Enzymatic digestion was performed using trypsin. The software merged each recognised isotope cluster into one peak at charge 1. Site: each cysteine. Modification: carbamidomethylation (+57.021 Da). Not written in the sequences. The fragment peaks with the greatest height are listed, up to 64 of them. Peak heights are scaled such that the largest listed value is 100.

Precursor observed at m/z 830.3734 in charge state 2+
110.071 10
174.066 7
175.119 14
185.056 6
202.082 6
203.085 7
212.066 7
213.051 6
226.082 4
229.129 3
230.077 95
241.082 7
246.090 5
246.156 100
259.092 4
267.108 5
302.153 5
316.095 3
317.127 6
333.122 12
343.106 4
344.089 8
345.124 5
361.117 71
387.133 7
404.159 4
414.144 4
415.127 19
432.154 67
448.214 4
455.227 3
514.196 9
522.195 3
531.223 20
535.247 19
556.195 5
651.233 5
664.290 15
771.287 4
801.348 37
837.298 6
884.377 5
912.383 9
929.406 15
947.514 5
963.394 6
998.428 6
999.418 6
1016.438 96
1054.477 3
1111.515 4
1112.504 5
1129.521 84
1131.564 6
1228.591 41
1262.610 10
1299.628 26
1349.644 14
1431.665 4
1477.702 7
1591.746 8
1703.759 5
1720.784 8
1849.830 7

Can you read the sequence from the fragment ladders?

The precursor at m/z 830.3734, charge 2+, has a neutral mass of 1658.732 Da.

y ions: C-terminus first, starting mass water plus a proton (19.018):
y1 175.119: +156.101 = R
y2 246.156: +71.037 = A
y4 448.214: +202.058 = a gap consistent with A + M, or D + S
y5 535.247: +87.033 = S
y6 664.290: +129.043 = E
y7 801.348: +137.058 = H
y8 929.406: +128.058 = Q
y9 1016.438: +87.032 = S
y10 1129.521: +113.083 = L/I
y11 1228.591: +99.070 = V
y12 1299.628: +71.037 = A
From the last y ion up to MH+: 360.11 = residues left unassigned

b series from the N-terminal end, starting value H+ (1.007):
b2 230.077: +229.070 = a gap consistent with D + N
b3 361.117: +131.040 = M
b4 432.154: +71.037 = A
b5 531.223: +99.069 = V

The steps fix (229.070 Da)MAVLSQHES(202.058 Da)AR, where a mass stands for residues that they leave open. L = Leu or Ile.

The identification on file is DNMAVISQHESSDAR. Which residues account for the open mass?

DN weighs 229.070, for the gap of 229.070.
SD weighs 202.059, for the gap of 202.058.
The peptide's calculated mass is 1658.732 Da.

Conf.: 99%
Fragment assignments: 110.07 -> Imm-H, 175.12 -> y1, 202.08 -> a2, 203.09 -> int. MA, 212.07 -> b2-H2O, 213.05 -> b2-NH3, 229.13 -> y2-NH3, 230.08 -> b2, 246.09 -> int. NM, 246.16 -> y2, 267.11 -> int. HE, 302.15 -> int. MAV, 317.13 -> int. NMA, 333.12 -> a3, 343.11 -> b3-H2O, 344.09 -> b3-NH3, 361.12 -> b3, 404.16 -> a4, 414.14 -> b4-H2O, 415.13 -> b4-NH3, 432.15 -> b4, 448.21 -> y4, 514.20 -> b5-NH3, 531.22 -> b5, 535.25 -> y5, 664.29 -> y6, 801.35 -> y7, 912.38 -> y8-NH3, 929.41 -> y8, 998.43 -> y9-H2O, 999.42 -> y9-NH3, 1016.44 -> y9, 1111.52 -> y10-H2O, 1112.50 -> y10-NH3, 1129.52 -> y10, 1228.59 -> y11, 1299.63 -> y12